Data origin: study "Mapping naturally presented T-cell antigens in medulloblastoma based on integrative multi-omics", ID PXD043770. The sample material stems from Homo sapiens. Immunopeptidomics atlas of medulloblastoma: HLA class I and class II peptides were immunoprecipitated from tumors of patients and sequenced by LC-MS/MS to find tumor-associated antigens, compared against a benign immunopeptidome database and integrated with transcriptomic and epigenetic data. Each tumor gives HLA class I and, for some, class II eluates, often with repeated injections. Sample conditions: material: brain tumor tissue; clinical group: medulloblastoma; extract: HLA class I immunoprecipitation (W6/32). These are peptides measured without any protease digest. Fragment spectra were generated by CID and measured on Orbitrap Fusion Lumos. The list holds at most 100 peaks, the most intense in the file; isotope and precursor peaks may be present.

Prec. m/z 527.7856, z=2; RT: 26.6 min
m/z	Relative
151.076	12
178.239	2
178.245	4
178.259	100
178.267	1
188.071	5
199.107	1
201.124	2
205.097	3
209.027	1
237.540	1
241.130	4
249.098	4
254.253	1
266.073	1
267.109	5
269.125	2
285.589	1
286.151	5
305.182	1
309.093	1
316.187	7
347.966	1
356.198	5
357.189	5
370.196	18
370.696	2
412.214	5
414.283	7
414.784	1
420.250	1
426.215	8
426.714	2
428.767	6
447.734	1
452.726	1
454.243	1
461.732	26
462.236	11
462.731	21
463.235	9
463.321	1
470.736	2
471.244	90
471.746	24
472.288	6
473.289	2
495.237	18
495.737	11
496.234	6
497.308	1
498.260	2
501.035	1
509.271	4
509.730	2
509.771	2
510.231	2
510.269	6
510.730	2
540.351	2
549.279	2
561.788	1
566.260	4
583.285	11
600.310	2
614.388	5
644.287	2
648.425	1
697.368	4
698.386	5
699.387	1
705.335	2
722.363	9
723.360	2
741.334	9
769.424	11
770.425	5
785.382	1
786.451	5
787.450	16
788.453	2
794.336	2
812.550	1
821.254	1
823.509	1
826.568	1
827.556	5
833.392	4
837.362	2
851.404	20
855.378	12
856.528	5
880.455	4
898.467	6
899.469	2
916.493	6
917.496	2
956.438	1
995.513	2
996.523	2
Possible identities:
#1 REAPERPSL (prob. 99%)
Mods: none
Elemental formula: C44H75N15O15
Theoretical neutral mass: 1053.5567 Da
Mass error: -0.1 ppm
Bonds covered: 6 of 8
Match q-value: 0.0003
Organism: Homo sapiens
Measured neutral mass: 1053.557 Da
Assigned peaks: 201.124 -> y2-H2O | 269.125 -> b2-NH3 | 286.151 -> b2 | 316.187 -> y3 | 357.189 -> b3 | 370.196 -> b6 2+ | 370.696 -> b6 2+ isotope | 454.243 -> b4 | 472.288 -> y4 | 473.289 -> y4 isotope | 566.260 -> b5-NH3 | 583.285 -> b5 | 698.386 -> y6 | 699.387 -> y6 isotope | 722.363 -> b6-NH3 | 723.360 -> b6-NH3 isotope | 769.424 -> y7 | 770.425 -> y7 isotope | 880.455 -> y8-H2O | 898.467 -> y8 | 899.469 -> y8 isotope
Looks chimeric with: VVNKVPLTGK (2+, m/z 527.83): 305.182 -> y3 | 540.351 -> b5 | 614.388 -> y6 | 856.528 -> y8